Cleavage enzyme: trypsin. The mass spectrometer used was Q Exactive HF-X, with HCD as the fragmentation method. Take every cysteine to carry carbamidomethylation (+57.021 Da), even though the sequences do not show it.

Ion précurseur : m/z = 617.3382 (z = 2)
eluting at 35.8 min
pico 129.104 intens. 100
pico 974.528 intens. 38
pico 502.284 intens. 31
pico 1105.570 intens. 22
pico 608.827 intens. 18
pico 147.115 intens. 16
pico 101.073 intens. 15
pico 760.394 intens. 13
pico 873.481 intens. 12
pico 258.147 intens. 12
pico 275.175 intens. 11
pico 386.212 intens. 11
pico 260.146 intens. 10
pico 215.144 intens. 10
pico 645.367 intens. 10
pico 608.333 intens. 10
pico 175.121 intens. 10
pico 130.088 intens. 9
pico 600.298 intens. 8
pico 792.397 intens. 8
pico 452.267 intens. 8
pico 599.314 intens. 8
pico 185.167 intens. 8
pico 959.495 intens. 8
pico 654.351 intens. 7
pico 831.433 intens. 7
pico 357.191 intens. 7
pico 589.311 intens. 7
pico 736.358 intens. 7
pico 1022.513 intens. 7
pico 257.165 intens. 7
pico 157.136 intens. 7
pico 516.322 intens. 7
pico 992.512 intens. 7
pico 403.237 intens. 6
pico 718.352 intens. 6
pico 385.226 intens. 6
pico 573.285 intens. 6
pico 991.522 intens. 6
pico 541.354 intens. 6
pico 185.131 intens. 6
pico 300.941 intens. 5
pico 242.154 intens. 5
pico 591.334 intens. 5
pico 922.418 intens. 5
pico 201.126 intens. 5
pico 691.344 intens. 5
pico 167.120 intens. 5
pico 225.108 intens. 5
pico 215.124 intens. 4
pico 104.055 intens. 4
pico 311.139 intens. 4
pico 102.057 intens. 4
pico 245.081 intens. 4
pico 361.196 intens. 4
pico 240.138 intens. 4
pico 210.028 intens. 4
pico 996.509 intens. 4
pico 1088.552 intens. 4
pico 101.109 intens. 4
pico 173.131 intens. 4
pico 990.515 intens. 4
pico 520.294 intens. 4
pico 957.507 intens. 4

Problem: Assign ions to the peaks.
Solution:
mz,ion
147.12,y(1)
275.18,y(2)
403.24,y(3)
516.32,y(4)
645.37,y(5)
760.39,y(6)
873.48,y(7)
974.53,y(8)
1105.57,y(9)
260.15,b(2)
361.20,b(3)
589.31,b(5)
718.35,b(6)
831.43,b(7)
959.50,b(8)
129.10,y(1)-H2O
130.09,y(1)-NH3
257.17,y(2)-H2O
258.15,y(2)-NH3
385.23,y(3)-H2O
386.21,y(3)-NH3
957.51,y(8)-NH3
1088.55,y(9)-NH3
101.11,a(1)
608.33,p-H2O++
608.83,p-NH3++
101.07,Imm-Q
102.06,Imm-E
104.06,Imm-M

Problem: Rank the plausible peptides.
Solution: KMTLDELQQK (99%)

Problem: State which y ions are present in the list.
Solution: y1, y2, y3, y4, y5, y6, y7, y8 and y9.

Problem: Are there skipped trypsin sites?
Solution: 1 in total, after K1.

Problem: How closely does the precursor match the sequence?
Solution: m/z (calc) = 617.3290; error = +14.9 ppm.

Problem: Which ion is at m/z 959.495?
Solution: The signal at m/z 959.495 corresponds to b(8), namely the first 8 residues (KMTLDELQ), charge 1+.